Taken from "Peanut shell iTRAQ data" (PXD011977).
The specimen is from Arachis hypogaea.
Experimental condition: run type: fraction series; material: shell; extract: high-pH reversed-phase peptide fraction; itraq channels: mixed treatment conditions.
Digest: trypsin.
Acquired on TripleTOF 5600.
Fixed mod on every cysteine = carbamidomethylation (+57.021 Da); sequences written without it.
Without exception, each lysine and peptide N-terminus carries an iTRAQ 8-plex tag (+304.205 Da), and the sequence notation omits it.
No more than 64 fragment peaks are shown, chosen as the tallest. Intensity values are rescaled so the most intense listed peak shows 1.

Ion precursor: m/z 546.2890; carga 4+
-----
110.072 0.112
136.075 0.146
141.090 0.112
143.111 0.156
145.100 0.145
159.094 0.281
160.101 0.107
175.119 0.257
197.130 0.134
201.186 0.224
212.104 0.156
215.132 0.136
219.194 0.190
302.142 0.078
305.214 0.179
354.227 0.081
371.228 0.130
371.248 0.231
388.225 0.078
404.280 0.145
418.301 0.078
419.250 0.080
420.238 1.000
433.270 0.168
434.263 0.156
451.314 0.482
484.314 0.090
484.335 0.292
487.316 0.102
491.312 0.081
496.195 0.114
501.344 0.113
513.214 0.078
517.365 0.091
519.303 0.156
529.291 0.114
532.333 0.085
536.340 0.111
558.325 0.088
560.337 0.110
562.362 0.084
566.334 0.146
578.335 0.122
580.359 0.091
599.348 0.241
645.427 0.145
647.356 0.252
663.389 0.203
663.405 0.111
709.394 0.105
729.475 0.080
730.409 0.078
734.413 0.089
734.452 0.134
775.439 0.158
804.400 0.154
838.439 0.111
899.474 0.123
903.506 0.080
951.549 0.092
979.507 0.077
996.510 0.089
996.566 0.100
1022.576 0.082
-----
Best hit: DVQQQLAVPNWDLPVR
Certainty: firm
PTMs: only the fixed ones; Formula: C91[13C]7H156N27[15N]O28; Share of listed intensity explained: 30%; Bonds covered: 8 of 15; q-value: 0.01; Protein match: Acetolactate synthase (Ahy_A08g041222, A0A445C208); Location: 252-267; Protein's organism: Arachis hypogaea; Observed mass: 2181.127 Da; Order not fixed by the main ion series: Q5-V8, N10-W11, D12-V15
Assigned peaks: {"159.094": "immonium W", "175.119": "y1", "305.214": "cleaved tag", "420.238": "b1", "491.312": "a2", "519.303": "b2", "599.348": "y5", "647.356": "b3", "775.439": "b4", "899.474": "y7", "979.507": "y8-NH3", "996.510": "y8"}